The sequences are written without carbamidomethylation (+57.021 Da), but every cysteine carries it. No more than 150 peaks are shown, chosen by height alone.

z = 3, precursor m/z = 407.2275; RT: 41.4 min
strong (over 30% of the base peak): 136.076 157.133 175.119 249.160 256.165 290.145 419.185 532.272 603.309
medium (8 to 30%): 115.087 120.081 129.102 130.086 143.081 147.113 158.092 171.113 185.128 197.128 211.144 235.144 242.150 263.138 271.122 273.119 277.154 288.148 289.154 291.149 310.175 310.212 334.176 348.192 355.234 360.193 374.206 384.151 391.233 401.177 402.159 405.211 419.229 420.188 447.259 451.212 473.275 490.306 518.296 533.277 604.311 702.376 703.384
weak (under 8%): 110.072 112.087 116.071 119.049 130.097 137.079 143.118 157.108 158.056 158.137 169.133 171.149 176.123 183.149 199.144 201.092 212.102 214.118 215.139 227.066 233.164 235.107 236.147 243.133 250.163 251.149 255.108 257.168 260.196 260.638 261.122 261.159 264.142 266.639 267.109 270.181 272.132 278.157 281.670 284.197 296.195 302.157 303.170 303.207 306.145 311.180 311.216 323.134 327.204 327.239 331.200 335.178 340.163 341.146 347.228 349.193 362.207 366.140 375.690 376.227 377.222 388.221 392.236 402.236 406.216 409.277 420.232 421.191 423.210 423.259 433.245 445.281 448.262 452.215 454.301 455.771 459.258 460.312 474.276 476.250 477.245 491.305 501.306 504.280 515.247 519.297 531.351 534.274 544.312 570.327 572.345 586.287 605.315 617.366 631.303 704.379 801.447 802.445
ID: AALYVVAIEDR
Confidence: 99%
Runners-up: none found
Monoisotopic mass: 1218.6608 Da; Mass error: -0.1 ppm; Explained intensity: 67%; Protein match: Protein arginine N-methyltransferase 8 (PRMT8, Q9NR22); Residues: 219-229; Taxon: Homo sapiens; Residues the ladder does not order: none
Labelled peaks: y1 = 175.12 | y5 = 603.31 | y2 = 290.15 | y3 = 419.19 | imm. Y = 136.08 | y4 = 532.27 | b3 = 256.17 | int(AL-CO) = 157.13 | int(LY-CO) = 249.16 | int(LY) = 277.15 | y5 13C = 604.31 | int(YV-CO) = 235.14 | a2 = 115.09 | y6 = 702.38 | a4 = 391.23 | y1-NH3 = 158.09 | y3-H2O = 401.18 | b2 = 143.08 | int(YV) = 263.14 | y3 13C = 420.19 | int(ALY) = 348.19 | y4 13C = 533.28 | b5 = 518.30 | y2-NH3 = 273.12 | int(AL) = 185.13 | b4 = 419.23 | int(VA) = 171.11 | y3-NH3 = 402.16 | y2 13C = 291.15 | int(ALYV) = 447.26 | y6 13C = 703.38 | y7 = 801.45 | y5 13C2 = 605.32 | imm. Y 13C = 137.08 | int(VA-CO) = 143.12 | b3 13C = 257.17 | b5 13C = 519.30 | int(IE-CO) = 215.14 | int(LY-CO) 13C = 250.16 | y1 13C = 176.12 | a4 13C = 392.24 | int(LY) 13C = 278.16 | int(VV-CO) = 171.15 | y5++ = 302.16 | imm. R-NH3 = 112.09 | int(VV) = 199.14 | int(YV-CO) 13C = 236.15 | y4++ = 266.64 | y4-NH3 = 515.25 | y7 13C = 802.45 | int(ALY) 13C = 349.19 | int(VVA) = 270.18 | int(ALYV) 13C = 448.26 | b6 = 617.37 | int(IE) = 243.13 | int(YV) 13C = 264.14 | int(YVV) = 362.21 | b4 13C = 420.23 | int(VAI) = 284.20 | y3 13C2 = 421.19 | y2-H2O = 272.13 | int(YVVA) = 433.25 | y3-H2O++ = 201.09 | int(AL-CO) 13C = 158.14 | y1-H2O = 157.11 | y5-NH3 = 586.29

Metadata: Sample source (organism): Homo sapiens. Digestion: trypsin. Dissociation method: HCD.